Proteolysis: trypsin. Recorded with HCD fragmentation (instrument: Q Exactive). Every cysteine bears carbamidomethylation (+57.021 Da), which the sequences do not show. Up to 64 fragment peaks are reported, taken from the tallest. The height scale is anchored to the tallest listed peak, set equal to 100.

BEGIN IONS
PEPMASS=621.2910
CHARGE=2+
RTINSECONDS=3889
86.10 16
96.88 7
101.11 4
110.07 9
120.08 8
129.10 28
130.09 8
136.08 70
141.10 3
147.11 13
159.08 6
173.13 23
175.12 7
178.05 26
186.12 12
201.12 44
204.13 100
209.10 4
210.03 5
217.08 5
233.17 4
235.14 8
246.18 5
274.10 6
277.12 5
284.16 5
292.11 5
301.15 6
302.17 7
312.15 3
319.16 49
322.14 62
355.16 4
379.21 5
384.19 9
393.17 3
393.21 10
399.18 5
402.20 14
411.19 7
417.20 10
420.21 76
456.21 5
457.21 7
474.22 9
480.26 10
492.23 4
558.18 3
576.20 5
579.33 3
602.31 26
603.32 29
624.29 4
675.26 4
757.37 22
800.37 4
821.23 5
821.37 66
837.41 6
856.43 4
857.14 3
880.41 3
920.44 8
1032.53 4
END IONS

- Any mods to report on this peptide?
  Yes - oxidation on M7.

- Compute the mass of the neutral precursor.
  1240.567 Da, the result of (m/z minus 1.00728) times 2.

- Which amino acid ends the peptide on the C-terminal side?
  That is lysine (K).

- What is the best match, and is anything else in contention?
  TGYVPTM(ox)DDVK - 0.99

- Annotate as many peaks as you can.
  101.11: K immonium, 129.10: y1-H2O, 130.09: y1-NH3, 136.08: Y immonium, 147.11: y1, 159.08: b2, 246.18: y2, 322.14: b3, 411.19: y7^2, 576.20: PTM(ox)DD internal, 675.26: PTM(ox)DDV internal, 757.37: y7-CH4SO, 821.37: y7, 920.44: y8

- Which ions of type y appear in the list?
  y1, y2, y7 and y8.

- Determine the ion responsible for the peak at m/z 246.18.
  m/z 246.18 = y2; the last 2 residues (VK), charge 1+.

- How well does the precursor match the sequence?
  The theoretical m/z is 621.2896, which gives an error of +2.3 ppm.

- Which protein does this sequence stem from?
  ISWI chromatin-remodeling complex ATPase ISW1 (ISW1, P38144), residues 829 to 839.